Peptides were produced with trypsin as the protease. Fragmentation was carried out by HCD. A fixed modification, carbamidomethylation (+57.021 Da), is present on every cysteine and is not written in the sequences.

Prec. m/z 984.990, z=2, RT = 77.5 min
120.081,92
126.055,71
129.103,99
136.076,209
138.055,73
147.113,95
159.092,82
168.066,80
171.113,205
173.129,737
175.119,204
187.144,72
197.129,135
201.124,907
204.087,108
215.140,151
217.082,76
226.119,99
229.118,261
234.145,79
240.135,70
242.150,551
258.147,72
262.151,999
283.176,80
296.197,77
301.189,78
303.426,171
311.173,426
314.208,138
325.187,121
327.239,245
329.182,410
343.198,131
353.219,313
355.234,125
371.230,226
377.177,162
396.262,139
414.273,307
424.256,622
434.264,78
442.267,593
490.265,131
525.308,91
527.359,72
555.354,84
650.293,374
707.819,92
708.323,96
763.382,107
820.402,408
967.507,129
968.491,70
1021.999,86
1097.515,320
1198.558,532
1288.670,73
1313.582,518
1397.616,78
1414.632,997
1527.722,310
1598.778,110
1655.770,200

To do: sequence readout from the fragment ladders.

For precursor m/z 984.990 and charge 2+: neutral mass 1967.965 Da.

y ladder (C-terminus first), start = water + proton (19.018):
y1 175.119: +156.101 = R
y2 262.151: +87.032 = S
y3 377.177: +115.026 = D
y4 490.265: +113.088 = L/I
y5 650.293: +160.028 = C(+57.02)
y6 763.382: +113.089 = L/I
y7 820.402: +57.020 = G
y9 1097.515: +277.113 = possibly N + Y (order not shown)
y10 1198.558: +101.043 = T
y11 1313.582: +115.024 = maybe D
y12 1414.632: +101.050 = T
y13 1527.722: +113.090 = L/I
y14 1598.778: +71.056 = A
Spacing between the final y ion and MH+: 370.19 = unidentified residues

b ladder (N-terminus first), start = proton (1.007):
b2 201.124: +200.117 = possibly L/I + S, or T + V (order not shown)
b3 314.208: +113.084 = L/I
b4 371.230: +57.022 = G
b5 442.267: +71.037 = A
b6 555.354: +113.087 = L/I

From these steps alone: <200.117>LGALT<115.024>T<277.113>GLCLDSR. Each L may be isoleucine.

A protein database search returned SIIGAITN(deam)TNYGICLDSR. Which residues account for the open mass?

SI weighs 200.116, for the gap of 200.117.
N(deam) weighs 115.027, for the gap of 115.024.
NY weighs 277.106, for the gap of 277.113.
Its calculated mass is 1967.962 Da, and the precursor gives 1967.965.

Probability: 99%
Peaks accounted for: 262.151: y2, 1414.632: y12, 201.124: b2, 173.129: a2, 424.256: b5-H2O, 442.267: b5, 242.150: internal IGA, 1198.558: y10, 1313.582: y11, 820.402: y7, 650.293: y5, 1097.515: y9, 353.219: b4-H2O, 1527.722: y13, 414.273: a5, 229.118: internal LD, 371.230: b4, 136.076: immonium Y, 171.113: internal IG, 175.119: y1, 1655.770: y15, 377.177: y3, 215.140: internal IT, 314.208: b3, 197.129: internal IT-H2O, 490.265: y4, 343.198: internal GAIT, 355.234: internal IIGA, 1598.778: y14, 763.382: y6, 708.323: y12++ 13C, 707.819: y12++, 555.354: b6, 1397.616: y12-NH3, 296.197: b3-H2O, 217.082: internal TN(deam), 187.144: internal IT-CO, 527.359: a6, 968.491: b10-H2O